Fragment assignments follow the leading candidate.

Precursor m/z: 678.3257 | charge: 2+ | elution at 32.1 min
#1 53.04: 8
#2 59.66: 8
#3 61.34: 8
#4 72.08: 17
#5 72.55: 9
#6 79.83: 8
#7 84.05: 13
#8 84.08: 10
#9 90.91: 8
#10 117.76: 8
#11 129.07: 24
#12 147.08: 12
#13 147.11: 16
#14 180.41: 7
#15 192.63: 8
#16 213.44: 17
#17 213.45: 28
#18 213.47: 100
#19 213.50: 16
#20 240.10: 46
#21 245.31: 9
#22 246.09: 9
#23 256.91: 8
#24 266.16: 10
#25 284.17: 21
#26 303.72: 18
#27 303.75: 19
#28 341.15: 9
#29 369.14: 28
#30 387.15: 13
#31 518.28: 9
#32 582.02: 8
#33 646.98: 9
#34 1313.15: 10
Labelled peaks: 72.08 is V immonium, 84.05 is E-H2O immonium, 84.08 is K-NH3 immonium, 147.11 is y1, 240.10 is b2-H2O, 266.16 is y2-H2O, 284.17 is y2, 369.14 is b3-H2O, 387.15 is b3
Assignment: EQEVSEEIQHK [strong]
Calculated monoisotopic mass: 1354.6365 Da | Intensity explained: 31% | Neutral mass: 1354.637 Da

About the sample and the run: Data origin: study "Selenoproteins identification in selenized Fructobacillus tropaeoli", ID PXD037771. Origin (species): Fructobacillus tropaeoli. Conditions of this sample: strain: CRL 2034; material: cell-free extract; medium: MRSf; time: 24 h growth; extract: size-exclusion chromatography selenium peak fraction, trypsin digest. enzyme=trypsin. These are HCD spectra acquired on Q Exactive HF.